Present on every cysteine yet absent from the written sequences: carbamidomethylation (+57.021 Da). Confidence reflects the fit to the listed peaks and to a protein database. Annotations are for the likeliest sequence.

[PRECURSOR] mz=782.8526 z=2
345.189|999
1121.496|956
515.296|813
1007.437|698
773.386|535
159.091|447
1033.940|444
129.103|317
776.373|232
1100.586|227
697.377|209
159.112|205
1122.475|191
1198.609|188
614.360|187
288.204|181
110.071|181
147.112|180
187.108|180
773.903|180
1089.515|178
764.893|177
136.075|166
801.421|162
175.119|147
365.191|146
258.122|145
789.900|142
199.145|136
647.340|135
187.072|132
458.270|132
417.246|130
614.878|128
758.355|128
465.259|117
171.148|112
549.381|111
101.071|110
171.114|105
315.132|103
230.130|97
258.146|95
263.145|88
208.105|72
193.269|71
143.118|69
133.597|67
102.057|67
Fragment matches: y(1) = 175.119, y(2) = 288.204, y(3) = 417.246, y(5) = 647.340, y(6) = 776.373, y(8) = 1007.437, y(9) = 1121.496, b(2) = 187.108, b(3) = 258.146, y(6)-H2O = 758.355, a(2) = 159.112, immonium E = 102.057, immonium W = 159.091
Assignment: SVAWNCAETEELR (99%)
Molecular formula: C65H101N19O24S
Precursor mass error: -5.2 ppm
Bond coverage: 9 of 12
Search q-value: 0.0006
Source protein: Rhea, isoform B (rhea, Q9VSL8)
Neutral mass: 1563.691 Da
Residues whose order the peaks leave open: S1-V2, C6-A7, T9-E10

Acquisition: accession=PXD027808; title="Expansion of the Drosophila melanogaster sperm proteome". Species sampled: Drosophila melanogaster. Sample conditions: strain: w1118; material: sperm from seminal vesicles; time: 7 days old; medium: cornmeal medium. Digested with trypsin. What were the spectra measured on? Q Exactive.